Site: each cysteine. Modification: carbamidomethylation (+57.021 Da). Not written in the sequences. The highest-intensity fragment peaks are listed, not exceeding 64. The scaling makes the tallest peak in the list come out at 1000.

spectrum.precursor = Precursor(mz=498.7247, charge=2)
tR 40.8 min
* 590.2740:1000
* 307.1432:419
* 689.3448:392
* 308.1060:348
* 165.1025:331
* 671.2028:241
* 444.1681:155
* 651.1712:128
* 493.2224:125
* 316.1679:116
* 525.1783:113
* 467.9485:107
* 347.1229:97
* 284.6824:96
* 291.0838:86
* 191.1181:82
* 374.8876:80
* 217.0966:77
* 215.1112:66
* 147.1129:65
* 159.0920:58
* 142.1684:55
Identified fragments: 147.1129: y1; 159.0920: immonium W; 307.1432: y2; 308.1060: b2; 444.1681: int(PWC); 493.2224: y3; 590.2740: y4; 689.3448: y5
Best candidate: FCVPWCK
Confidence: 99%
Modified residues: only the fixed ones
Calculated mass: 995.4357 Da
Intensity explained: 60%
Protein's organism: Arabidopsis thaliana
Order not shown by the fragments: F1-C2

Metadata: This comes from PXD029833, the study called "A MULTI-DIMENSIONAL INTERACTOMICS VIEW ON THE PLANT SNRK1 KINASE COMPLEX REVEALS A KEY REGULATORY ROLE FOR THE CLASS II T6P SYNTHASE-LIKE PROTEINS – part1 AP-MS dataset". The analysed material came from Arabidopsis thaliana. The protein sample was treated with trypsin for digestion.